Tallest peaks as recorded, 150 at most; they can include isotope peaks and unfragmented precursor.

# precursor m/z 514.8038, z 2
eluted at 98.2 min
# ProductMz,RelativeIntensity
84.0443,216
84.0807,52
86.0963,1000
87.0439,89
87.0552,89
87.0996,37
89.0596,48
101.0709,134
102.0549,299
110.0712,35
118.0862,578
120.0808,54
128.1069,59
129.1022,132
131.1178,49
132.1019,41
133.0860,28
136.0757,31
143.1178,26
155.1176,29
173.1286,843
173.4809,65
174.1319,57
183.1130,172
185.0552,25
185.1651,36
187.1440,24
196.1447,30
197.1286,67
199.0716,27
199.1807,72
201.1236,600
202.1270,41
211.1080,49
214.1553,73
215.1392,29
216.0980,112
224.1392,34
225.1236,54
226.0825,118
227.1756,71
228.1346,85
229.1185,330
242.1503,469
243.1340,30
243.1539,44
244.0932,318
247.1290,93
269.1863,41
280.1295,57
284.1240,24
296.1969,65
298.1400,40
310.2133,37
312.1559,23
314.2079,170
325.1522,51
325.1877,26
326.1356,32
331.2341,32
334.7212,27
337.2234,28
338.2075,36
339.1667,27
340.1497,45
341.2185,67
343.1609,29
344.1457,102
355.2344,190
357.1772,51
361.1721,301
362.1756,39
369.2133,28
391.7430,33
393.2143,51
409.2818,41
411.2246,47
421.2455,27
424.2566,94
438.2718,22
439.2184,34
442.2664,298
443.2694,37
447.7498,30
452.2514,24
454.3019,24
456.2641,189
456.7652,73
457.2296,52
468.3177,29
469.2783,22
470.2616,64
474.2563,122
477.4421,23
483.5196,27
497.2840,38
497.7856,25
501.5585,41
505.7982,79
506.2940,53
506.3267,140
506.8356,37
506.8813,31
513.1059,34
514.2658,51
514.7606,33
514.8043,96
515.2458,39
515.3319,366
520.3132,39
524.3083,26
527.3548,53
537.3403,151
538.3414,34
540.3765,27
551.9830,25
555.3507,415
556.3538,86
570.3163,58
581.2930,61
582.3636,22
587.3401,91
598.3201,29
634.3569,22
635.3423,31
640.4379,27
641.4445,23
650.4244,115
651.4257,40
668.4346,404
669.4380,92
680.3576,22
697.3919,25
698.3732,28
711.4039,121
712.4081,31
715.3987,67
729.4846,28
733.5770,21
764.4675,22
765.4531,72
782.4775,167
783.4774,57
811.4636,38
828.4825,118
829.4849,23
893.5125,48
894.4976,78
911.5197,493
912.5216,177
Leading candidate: TVIQLLNEV - near certain, 99%
Chemical formula: C46H81N11O15 | Theoretical neutral mass: 1027.5914 Da | Bonds covered: 7 of 8 | From protein: HAUS augmin-like complex subunit 6 (HAUS6, Q7Z4H7) | Residues: 306-314 | Protein's organism: Homo sapiens | Precursor neutral mass: 1027.593 Da | Order not shown by the fragments: T1-V2
Interpreted peaks: 84.0443 = imm(E-H2O), 86.0963 = imm(L/I), 87.0552 = imm(N), 87.0996 = imm(L/I) isotope, 101.0709 = imm(Q), 102.0549 = imm(E), 118.0862 = y1, 173.1286 = a2, 174.1319 = a2 isotope, 183.1130 = b2-H2O, 199.1807 = internal LL-CO, 201.1236 = b2, 202.1270 = b2 isotope, 214.1553 = internal IQ-CO, 216.0980 = internal NE-CO, 226.0825 = internal NE-H2O, 227.1756 = internal LL, 228.1346 = internal LN, 229.1185 = y2-H2O, 242.1503 = internal IQ, 243.1539 = internal IQ isotope, 244.0932 = internal NE, 247.1290 = y2, 296.1969 = b3-H2O, 314.2079 = b3, 339.1667 = internal LNE-H2O, 341.2185 = internal VIQ, 343.1609 = y3-H2O, 344.1457 = y3-NH3, 355.2344 = internal IQL, 357.1772 = internal LNE, 361.1721 = y3, 362.1756 = y3 isotope, 424.2566 = b4-H2O, 442.2664 = b4, 443.2694 = b4 isotope, 454.3019 = internal VIQL, 457.2296 = y4-NH3, 468.3177 = internal IQLL, 469.2783 = internal QLLN, 470.2616 = internal LLNE, 474.2563 = y4, 505.7982 = parent-H2O++, 514.8043 = parent++, 527.3548 = a5, 537.3403 = b5-H2O, 538.3414 = b5-H2O isotope, 555.3507 = b5, 556.3538 = b5 isotope, 570.3163 = y5-NH3, 587.3401 = y5, 640.4379 = a6, 641.4445 = a6 isotope, 650.4244 = b6-H2O, 651.4257 = b6-H2O isotope, 668.4346 = b6, 669.4380 = b6 isotope, 697.3919 = y6-H2O, 698.3732 = y6-NH3, 715.3987 = y6, 764.4675 = b7-H2O, 765.4531 = b7-NH3, 782.4775 = b7, 783.4774 = b7 isotope, 811.4636 = y7-NH3, 828.4825 = y7, 829.4849 = y7 isotope, 893.5125 = b8-H2O, 894.4976 = b8-NH3, 911.5197 = b8, 912.5216 = b8 isotope

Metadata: Sample origin: Homo sapiens. Recorded for this sample: run type: fraction series; strain: SK-N-MC expressing HLA-A*02:01; material: cells; health: Ewing sarcoma; treatment: interferon gamma; dose: 100 IU/mL; time: 24 h; extract: HLA class I peptides (bb7.2 immunoprecipitation); fraction: 4. The peptides under study were measured in the absence of a protease digestion step. MS2 spectra: HCD, acquired on Orbitrap Fusion.